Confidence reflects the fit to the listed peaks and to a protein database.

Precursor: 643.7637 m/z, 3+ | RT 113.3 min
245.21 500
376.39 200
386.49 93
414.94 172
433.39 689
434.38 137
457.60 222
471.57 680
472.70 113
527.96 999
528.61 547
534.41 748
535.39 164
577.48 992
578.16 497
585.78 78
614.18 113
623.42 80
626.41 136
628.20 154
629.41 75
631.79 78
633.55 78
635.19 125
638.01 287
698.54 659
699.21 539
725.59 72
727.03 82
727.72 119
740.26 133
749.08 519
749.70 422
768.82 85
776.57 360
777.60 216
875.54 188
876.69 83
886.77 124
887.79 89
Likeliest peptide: (tmt)-K(tmt)LAGILVELTGK(tmt) (firm)
Matched intensity: 62%; Bonds covered: 8 of 11; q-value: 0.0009; From protein: Bifunctional ligase/repressor BirA (birA, P06709); Location: 183-194; Precursor neutral mass: 1928.269 Da
Assigned peaks: 527.96 b6++, 577.48 b7++, 534.41 y3, 433.39 y2, 471.57 b5++, 698.54 b9++, 749.08 b10++, 776.57 y5, 638.01 p-H2O+++, 376.39 y1, 875.54 y6, 414.94 b4++, 535.39 y3 13C, 434.38 y2 13C, 740.26 b10-H2O++, 386.49 b3++, 768.82 b11-H2O++, 876.69 y6 13C

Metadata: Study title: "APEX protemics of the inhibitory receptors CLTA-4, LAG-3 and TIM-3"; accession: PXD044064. Organism: Mus musculus. Conditions of this sample: strain: CL4 TCR transgenic BALB/c; material: CD8+ cytotoxic T cells; medium: IL-2 medium; extract: streptavidin pull-down of APEX2 biotinylated proteins. Enzymatic digestion was performed using trypsin. Data were collected with CID fragmentation on Orbitrap Fusion. Fragments were measured at unit resolution, so match them within 0.5 m/z.